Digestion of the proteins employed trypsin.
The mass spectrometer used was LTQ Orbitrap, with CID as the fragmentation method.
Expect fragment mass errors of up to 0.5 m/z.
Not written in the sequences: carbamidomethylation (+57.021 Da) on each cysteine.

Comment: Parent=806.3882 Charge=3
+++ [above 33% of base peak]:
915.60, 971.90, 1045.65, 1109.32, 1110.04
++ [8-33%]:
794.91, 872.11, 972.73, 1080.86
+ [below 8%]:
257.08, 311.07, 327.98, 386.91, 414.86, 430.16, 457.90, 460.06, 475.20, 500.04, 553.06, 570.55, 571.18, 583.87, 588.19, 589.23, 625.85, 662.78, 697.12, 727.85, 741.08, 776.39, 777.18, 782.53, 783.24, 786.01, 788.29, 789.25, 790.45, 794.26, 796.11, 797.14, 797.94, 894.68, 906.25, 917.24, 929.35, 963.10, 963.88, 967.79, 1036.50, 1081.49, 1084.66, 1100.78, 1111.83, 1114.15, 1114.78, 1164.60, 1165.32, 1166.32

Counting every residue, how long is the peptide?
The peptide is 23 residues long.

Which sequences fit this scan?
1) AQGAFISDDEVEALVAHCASQAK, probability 99%

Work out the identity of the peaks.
{"915.60": "y17++", "971.90": "y18++", "1045.65": "y19++", "1080.86": "y20++", "1109.32": "y21++", "327.98": "b4", "588.19": "b6", "783.24": "y7-H2O", "1164.60": "y22-H2O++", "311.07": "b4-NH3", "872.11": "y16++ or y8", "589.23": "b6 isotope"}